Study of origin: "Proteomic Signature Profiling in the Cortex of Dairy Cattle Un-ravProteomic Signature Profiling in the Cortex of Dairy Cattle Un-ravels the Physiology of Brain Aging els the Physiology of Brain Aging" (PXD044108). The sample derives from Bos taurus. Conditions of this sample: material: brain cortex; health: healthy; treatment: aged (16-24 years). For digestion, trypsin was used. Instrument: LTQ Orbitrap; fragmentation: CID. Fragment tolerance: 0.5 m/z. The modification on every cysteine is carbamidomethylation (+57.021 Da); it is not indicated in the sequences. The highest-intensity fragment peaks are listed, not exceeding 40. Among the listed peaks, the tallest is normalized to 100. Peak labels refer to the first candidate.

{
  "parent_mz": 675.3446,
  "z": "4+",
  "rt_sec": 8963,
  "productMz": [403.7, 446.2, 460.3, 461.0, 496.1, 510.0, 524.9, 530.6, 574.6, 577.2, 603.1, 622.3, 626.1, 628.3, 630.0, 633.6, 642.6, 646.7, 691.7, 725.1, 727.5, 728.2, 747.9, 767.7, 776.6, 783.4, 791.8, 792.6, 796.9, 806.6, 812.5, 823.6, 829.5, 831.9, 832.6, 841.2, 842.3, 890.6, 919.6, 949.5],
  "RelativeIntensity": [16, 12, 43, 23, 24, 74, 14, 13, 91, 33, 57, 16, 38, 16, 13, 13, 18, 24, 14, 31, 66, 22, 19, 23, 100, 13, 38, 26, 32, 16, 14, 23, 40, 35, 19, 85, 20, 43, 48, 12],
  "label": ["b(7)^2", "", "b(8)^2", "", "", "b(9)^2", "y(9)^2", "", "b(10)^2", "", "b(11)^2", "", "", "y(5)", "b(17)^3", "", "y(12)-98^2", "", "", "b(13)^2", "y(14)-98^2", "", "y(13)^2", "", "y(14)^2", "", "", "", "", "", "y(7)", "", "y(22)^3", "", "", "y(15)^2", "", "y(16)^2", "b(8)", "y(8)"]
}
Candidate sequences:
* VIHDHFGIVEGLMTTVHAIT[+79.9663]ATQK - 0.45
* VIHDHFGIVEGLMTTVHAITAT[+79.9663]QK - 0.45
Protein: Glyceraldehyde-3-phosphate dehydrogenase (GAPDH, P10096)